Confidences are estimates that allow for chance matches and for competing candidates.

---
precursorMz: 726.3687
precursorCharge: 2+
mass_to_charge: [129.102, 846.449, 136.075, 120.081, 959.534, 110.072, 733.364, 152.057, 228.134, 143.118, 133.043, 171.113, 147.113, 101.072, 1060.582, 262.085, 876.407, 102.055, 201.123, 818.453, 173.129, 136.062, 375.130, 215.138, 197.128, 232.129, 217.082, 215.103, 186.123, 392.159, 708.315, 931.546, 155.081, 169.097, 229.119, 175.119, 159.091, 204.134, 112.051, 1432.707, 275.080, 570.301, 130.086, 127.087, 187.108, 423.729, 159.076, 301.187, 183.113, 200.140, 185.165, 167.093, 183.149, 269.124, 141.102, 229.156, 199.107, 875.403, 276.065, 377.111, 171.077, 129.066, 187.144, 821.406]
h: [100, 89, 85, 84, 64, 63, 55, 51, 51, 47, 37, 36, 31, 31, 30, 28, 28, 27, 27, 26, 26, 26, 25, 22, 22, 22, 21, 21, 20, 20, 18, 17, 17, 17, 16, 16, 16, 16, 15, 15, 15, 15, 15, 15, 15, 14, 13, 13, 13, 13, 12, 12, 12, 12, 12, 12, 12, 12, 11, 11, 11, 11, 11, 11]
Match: RVENAYILTC(cam)NV (confidence 99%)
Molecular formula: C62H102N18O20S
Precursor mass error: -0.7 ppm
Source protein: T-complex protein 1 subunit zeta (Cct6a, P80317)
Protein positions: 224-235
Termini: one end was not made by the enzyme
Order taken from the database: R1-A5, N11-V12
Matched peaks: 846.449 -> b7, 136.075 -> imm Y, 959.534 -> b8, 733.364 -> b6, 133.043 -> imm C(cam), 1060.582 -> b9, 102.055 -> imm E, 818.453 -> a7, 375.130 -> y3-17, 232.129 -> y2, 215.103 -> y2-17, 392.159 -> y3, 570.301 -> b5, 423.729 -> b7(2+)

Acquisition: The origin of the sample is Mus musculus. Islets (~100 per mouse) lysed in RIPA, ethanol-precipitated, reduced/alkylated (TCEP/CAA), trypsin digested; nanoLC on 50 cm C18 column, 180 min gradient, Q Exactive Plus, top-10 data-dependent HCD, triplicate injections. The sample: strain: NOD; material: pancreatic islets. The sample was digested using trypsin. Fragment peaks have been charge-reduced to 1+ wherever their charge could be determined.